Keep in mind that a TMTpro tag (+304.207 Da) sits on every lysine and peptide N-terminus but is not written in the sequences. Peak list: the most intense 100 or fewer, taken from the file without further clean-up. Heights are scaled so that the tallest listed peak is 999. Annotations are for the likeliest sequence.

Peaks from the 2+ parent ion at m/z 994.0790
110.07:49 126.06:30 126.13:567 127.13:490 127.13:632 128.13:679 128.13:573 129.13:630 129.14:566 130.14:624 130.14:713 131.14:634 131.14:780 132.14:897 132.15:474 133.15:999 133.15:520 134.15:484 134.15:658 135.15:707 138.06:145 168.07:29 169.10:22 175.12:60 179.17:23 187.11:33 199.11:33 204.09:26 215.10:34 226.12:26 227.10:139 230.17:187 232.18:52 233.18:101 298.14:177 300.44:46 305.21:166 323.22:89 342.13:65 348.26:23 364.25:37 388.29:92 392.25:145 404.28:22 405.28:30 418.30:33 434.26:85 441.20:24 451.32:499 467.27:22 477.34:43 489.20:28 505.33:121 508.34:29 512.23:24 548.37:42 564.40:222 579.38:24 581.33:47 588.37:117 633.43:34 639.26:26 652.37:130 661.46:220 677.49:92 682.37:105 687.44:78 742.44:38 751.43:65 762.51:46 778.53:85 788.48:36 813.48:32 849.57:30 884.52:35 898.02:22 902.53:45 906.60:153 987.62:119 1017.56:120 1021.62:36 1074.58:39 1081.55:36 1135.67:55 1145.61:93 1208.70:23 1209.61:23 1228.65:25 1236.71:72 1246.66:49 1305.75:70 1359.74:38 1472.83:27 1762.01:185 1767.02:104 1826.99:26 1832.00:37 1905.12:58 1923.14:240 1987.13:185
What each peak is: 451.32 y1 +K, 564.40 y2 +L, 677.49 y3 +I, 778.53 y4 +T, 849.57 y5 +A, 906.60 y6 +G, 1021.62 y7 +D, 1135.67 y8 +N, 1236.71 y9 +T, 392.25 b1 +S, 505.33 b2 +L, 652.37 b3 +M[+15.9949], 751.43 b4 +V, 1081.55 b7 +TND, 1209.61 b9 +GA, 588.37 b3-CH4SO, 687.44 b4-CH4SO, 788.48 b5-CH4SO, 902.53 b6-CH4SO, 1017.56 b7-CH4SO, 1074.58 b8-CH4SO, 1145.61 b9-CH4SO, 1246.66 b10-CH4SO, 1359.74 b11-CH4SO, 1472.83 b12-CH4SO, 364.25 a1, 477.34 a2, 305.21 whole tag, 126.13 reporter, 127.13 reporter, 127.13 reporter, 128.13 reporter, 128.13 reporter, 129.13 reporter, 129.14 reporter, 130.14 reporter, 130.14 reporter, 131.14 reporter, 131.14 reporter, 132.14 reporter, 132.15 reporter, 133.15 reporter, 133.15 reporter, 134.15 reporter, 134.15 reporter, 135.15 reporter
ID: SLM[+15.9949]VTNDGATILK
Confidence: 90%
Modifications: oxidation on M3 | Mass error: +5.9 ppm | Explained intensity: 80% | Cleavages seen: 12 of 12 | Precursor neutral mass: 1986.143 Da

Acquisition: Source organism: Homo sapiens. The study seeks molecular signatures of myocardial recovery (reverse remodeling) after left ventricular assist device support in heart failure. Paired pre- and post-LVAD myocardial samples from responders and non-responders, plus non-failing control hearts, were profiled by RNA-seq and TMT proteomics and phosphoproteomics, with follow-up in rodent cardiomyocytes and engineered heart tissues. Protease: trypsin. The instrument was Q Exactive HF-X. Note that fragments of known charge are reported as if singly charged.